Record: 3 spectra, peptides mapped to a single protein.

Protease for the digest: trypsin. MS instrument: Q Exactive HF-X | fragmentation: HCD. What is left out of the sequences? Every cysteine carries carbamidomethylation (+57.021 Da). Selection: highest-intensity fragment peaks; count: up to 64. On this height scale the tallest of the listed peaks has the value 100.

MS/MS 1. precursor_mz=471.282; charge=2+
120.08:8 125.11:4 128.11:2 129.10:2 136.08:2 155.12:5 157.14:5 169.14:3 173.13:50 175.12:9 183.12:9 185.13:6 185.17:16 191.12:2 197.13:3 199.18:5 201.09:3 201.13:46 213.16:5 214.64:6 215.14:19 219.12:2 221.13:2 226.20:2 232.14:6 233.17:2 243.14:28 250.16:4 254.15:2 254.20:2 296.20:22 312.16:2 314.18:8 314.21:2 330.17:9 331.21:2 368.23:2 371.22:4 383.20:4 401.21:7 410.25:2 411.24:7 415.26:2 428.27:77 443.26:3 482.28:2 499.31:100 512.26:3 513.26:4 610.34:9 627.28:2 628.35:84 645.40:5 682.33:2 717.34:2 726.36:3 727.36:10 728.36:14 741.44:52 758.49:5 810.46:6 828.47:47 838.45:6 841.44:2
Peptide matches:
- LSLEAPVGR (prob. 99%)
Peak annotations: 169.14 -> int. PV-CO | 173.13 -> a2 | 175.12 -> y1 | 183.12 -> b2-H2O | 197.13 -> int. PV | 201.09 -> int. EA | 201.13 -> b2 | 214.64 -> y4++ | 215.14 -> int. LE-CO | 232.14 -> y2 | 243.14 -> int. LE | 250.16 -> y5++ | 254.15 -> int. PVG | 296.20 -> b3-H2O | 312.16 -> int. SLE-H2O | 314.18 -> int. LEA | 314.21 -> b3 | 330.17 -> int. SLE | 331.21 -> y3 | 371.22 -> y7++ | 401.21 -> int. SLEA | 410.25 -> y4-H2O | 411.24 -> y4-NH3 | 415.26 -> a4 | 428.27 -> y4 | 443.26 -> b4 | 482.28 -> y5-NH3 | 499.31 -> y5 | 610.34 -> y6-H2O | 628.35 -> y6 | 741.44 -> y7 | 810.46 -> y8-H2O | 828.47 -> y8

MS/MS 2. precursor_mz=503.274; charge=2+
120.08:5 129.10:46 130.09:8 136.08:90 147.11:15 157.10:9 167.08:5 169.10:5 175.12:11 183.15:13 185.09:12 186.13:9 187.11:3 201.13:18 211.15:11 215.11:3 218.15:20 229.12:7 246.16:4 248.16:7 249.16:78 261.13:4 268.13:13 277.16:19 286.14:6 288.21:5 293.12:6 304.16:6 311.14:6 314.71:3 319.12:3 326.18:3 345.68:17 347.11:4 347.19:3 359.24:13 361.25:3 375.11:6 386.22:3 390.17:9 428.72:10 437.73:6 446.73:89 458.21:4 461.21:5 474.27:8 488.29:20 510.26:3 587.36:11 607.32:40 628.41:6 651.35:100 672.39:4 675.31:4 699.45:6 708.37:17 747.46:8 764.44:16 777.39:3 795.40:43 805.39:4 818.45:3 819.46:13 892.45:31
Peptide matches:
- IPSTPYEAK (prob. 99%)
Peak annotations: 129.10 -> y1-H2O | 130.09 -> y1-NH3 | 136.08 -> imm(Y) | 147.11 -> y1 | 157.10 -> int. PS-CO | 167.08 -> int. PS-H2O | 183.15 -> a2 | 185.09 -> int. PS | 201.13 -> y2-NH3 | 211.15 -> b2 | 218.15 -> y2 | 261.13 -> int. PY | 268.13 -> int. PST-H2O | 286.14 -> int. PST | 293.12 -> int. YE | 304.16 -> y5++ | 345.68 -> y6-H2O++ | 347.19 -> y3 | 390.17 -> int. PYE | 437.73 -> y8-H2O++ | 446.73 -> y8++ | 461.21 -> int. PYEA | 510.26 -> y4 | 607.32 -> y5 | 675.31 -> int. PSTPYE | 708.37 -> y6 | 777.39 -> y7-H2O | 795.40 -> y7 | 892.45 -> y8

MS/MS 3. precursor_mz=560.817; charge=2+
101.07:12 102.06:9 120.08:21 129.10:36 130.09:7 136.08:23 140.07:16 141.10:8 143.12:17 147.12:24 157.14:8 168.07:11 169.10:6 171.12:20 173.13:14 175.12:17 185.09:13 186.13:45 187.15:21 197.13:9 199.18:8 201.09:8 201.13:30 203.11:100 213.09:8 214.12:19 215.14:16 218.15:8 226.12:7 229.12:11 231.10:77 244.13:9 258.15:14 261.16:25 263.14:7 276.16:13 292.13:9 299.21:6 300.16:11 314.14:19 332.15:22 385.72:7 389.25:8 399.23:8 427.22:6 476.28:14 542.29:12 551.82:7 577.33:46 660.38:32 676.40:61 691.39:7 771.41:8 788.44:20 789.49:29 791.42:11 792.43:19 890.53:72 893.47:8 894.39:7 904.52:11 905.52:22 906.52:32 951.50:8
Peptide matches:
- TETLVTSIEK (prob. 99%)
Peak annotations: 102.06 -> imm(E) | 129.10 -> y1-H2O | 130.09 -> y1-NH3 | 147.12 -> y1 | 173.13 -> int. VT-CO | 187.15 -> int. TL-CO | 197.13 -> int. TL-H2O | 201.13 -> int. VT | 203.11 -> a2 | 213.09 -> b2-H2O | 215.14 -> int. TL | 231.10 -> b2 | 258.15 -> y2-H2O | 276.16 -> y2 | 314.14 -> b3-H2O | 332.15 -> b3 | 389.25 -> y3 | 427.22 -> b4-H2O | 476.28 -> y4 | 551.82 -> precursor-H2O++ | 577.33 -> y5 | 676.40 -> y6 | 789.49 -> y7 | 890.53 -> y8

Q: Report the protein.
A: Alpha-ketoacid dehydrogenase subunit beta (pdhB, A0A1D2LSI4, Brochothrix thermosphacta).

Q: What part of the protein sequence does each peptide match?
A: IPSTPYEAK (147-155), TETLVTSIEK (244-253), LSLEAPVGR (283-291).

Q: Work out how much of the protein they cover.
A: Covered residues: 28/325 (9%).